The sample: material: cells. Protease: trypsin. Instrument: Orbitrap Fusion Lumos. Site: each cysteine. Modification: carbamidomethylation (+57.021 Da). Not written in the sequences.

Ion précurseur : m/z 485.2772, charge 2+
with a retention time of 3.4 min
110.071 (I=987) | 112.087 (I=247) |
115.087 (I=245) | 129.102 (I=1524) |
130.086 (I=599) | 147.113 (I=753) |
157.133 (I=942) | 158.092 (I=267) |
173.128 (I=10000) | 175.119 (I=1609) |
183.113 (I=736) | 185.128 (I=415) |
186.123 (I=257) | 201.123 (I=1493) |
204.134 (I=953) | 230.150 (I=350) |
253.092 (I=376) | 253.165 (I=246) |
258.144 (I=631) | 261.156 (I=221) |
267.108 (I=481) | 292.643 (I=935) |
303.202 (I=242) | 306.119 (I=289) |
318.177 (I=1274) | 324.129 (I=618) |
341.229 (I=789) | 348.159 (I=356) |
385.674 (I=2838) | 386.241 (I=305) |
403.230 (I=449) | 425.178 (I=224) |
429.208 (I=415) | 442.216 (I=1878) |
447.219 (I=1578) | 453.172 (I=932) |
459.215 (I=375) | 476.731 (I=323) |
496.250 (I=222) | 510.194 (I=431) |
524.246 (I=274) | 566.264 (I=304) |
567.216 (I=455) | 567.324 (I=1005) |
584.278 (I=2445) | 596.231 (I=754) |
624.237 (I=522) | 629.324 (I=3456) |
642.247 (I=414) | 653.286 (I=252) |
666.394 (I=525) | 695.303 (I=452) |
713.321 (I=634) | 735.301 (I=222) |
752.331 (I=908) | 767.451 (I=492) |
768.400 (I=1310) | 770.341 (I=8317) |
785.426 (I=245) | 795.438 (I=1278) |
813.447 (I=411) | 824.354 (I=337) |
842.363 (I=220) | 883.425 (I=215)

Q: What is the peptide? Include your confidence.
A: ALRPEVER (98%)

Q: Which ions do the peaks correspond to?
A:
629.324	y5
175.119	y1
768.400	y6-17
795.438	b7
567.324	b5
157.133	a2
341.229	b3
666.394	b6
403.230	y3
185.128	b2
158.092	y1-17
112.087	imm(R-17)
785.426	y6

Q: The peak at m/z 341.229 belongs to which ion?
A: m/z 341.229, ion b3, the first 3 residues (ALR), charge 1+.

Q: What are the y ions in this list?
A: y1, y3, y5 and y6.

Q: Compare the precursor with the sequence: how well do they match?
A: Referenced to the computed m/z of 485.2774, the error is -0.5 ppm.

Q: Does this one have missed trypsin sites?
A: None.